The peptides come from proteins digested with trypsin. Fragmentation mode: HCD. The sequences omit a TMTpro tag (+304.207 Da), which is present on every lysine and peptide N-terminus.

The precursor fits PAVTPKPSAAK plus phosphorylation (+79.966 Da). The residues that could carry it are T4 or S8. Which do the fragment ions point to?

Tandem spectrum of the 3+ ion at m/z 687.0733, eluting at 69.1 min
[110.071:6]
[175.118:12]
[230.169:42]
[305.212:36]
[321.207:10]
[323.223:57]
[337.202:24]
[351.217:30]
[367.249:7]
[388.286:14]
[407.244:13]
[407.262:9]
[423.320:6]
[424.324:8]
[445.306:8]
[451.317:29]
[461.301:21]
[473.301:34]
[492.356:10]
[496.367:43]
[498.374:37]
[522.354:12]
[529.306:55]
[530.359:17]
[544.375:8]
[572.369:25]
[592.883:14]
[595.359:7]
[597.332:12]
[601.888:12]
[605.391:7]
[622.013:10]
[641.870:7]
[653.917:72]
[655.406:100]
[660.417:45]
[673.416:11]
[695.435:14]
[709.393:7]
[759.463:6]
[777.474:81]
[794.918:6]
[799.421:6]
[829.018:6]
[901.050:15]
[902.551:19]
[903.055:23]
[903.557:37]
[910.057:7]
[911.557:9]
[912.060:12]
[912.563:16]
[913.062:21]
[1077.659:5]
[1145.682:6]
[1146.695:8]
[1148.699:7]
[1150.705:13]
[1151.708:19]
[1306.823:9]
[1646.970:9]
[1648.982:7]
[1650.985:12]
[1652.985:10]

The observation of y7++ at 653.917, y5 at 777.474 and y7 at 1306.823 is consistent with T4 and inconsistent with S8. The position is T4, as in PAVT(+79.97)PKPSAAK.

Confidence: 99%
Fragment ions:
305.212 → cleaved tag
445.306 → a2
451.317 → y1
473.301 → b2
522.354 → y2
544.375 → a3
572.369 → b3
592.883 → b6-H3PO4++
605.391 → y6++
641.870 → b6++
653.917 → y7++
655.406 → b4-H3PO4
695.435 → y8-H3PO4++
759.463 → y5-H2O
777.474 → y5
1306.823 → y7